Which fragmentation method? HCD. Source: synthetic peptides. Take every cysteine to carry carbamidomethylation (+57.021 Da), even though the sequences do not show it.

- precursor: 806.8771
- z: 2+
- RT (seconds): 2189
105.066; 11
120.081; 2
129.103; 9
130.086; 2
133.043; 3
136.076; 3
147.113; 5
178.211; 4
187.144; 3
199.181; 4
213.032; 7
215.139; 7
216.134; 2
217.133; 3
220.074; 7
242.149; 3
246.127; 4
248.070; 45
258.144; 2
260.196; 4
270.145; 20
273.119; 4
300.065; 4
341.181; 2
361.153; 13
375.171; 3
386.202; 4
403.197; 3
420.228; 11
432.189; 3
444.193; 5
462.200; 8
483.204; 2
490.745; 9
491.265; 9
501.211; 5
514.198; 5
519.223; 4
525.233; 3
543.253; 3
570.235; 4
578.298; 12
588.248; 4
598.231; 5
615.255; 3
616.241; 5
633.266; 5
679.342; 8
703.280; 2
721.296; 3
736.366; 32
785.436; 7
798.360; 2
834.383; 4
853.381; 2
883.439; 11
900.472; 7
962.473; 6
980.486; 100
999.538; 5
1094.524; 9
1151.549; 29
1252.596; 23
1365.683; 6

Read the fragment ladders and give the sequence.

The precursor at m/z 806.8771 with charge 2+ has a neutral mass of 1611.740 Da.

Reading from the C-terminal end, the y series starts at water plus a proton (19.018):
y1 147.113: +128.095 = K
y2 260.196: +113.083 = L/I
y3 420.228: +160.032 = C(+57.02)
y4 491.265: +71.037 = A
y5 578.298: +87.033 = S
y6 679.342: +101.044 = T
y7 736.366: +57.024 = G
y8 883.439: +147.073 = F
y9 980.486: +97.047 = P
y10 1094.524: +114.038 = N
y11 1151.549: +57.025 = G
y12 1252.596: +101.047 = T
y13 1365.683: +113.087 = L/I
Mass difference, last y ion to MH+: 247.06 = tentatively C(+57.02) + S, order unknown

From a start of one proton (1.007), the b ions read from the N-terminal end:
b2 248.070: +247.063 = tentatively C(+57.02) + S, order unknown
b3 361.153: +113.083 = L/I
b4 462.200: +101.047 = T
b5 519.223: +57.023 = G
b6 633.266: +114.043 = N

Sequence with mass gaps: (247.063 Da)LTGNPFGTSACLK. Each L may be isoleucine.

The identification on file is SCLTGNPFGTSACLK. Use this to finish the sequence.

247.063 = SC[Carbamidomethyl] (calculated 247.063)
Calculated mass 1611.739 Da; observed 1611.740 Da.

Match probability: 99%
Ions assigned: 147.113 = y1, 260.196 = y2, 420.228 = y3, 491.265 = y4, 578.298 = y5, 679.342 = y6, 736.366 = y7, 883.439 = y8, 980.486 = y9, 490.745 = y9^2, 1094.524 = y10, 1151.549 = y11, 1252.596 = y12, 1365.683 = y13, 248.070 = b2, 361.153 = b3, 462.200 = b4, 519.223 = b5, 633.266 = b6, 129.103 = y1-18, 130.086 = y1-17, 403.197 = y3-17, 962.473 = y9-18, 444.193 = b4-18, 501.211 = b5-18, 615.255 = b6-18, 616.241 = b6-17, 220.074 = a2, 798.360 = p-17^2, 187.144 = int LT-28, 215.139 = int LT, 273.119 = int TGN, 375.171 = int CLT, 386.202 = int LTGN, 432.189 = int CLTG, 120.081 = imm(F), 133.043 = imm(C(cam))